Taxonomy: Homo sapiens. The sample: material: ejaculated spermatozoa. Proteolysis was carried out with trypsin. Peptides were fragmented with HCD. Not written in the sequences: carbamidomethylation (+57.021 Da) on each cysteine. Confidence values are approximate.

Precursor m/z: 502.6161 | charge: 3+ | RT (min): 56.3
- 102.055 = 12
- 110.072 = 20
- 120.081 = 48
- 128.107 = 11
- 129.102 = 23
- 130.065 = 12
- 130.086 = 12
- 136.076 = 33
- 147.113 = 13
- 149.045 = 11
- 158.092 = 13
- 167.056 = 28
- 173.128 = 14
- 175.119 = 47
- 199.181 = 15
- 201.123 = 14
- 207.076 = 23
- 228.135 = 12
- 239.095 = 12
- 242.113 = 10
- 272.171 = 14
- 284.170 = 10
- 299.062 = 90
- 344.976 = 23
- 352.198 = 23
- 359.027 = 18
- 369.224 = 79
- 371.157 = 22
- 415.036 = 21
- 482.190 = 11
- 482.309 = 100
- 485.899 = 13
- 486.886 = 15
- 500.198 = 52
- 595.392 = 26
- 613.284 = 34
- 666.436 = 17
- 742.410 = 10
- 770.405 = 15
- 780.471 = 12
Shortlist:
  (+42.01)-QAEEILNAILPPR (99%)
Bond coverage: 11 of 12
Protein: Axonemal dynein light intermediate polypeptide 1 (DNALI1, O14645)
Observed mass: 1504.826 Da
Peak assignments: 175.119 = y1+, 272.171 = y2+, 369.224 = y3+, 482.309 = y4+, 595.392 = y5+, 666.436 = y6+, 780.471 = y7+, 242.113 = b2+, 371.157 = b3+, 500.198 = b4+, 613.284 = b5+, 158.092 = y1-NH3+, 352.198 = y3-NH3+, 482.190 = b4-H2O+, 228.135 = int(LN), 102.055 = imm(E)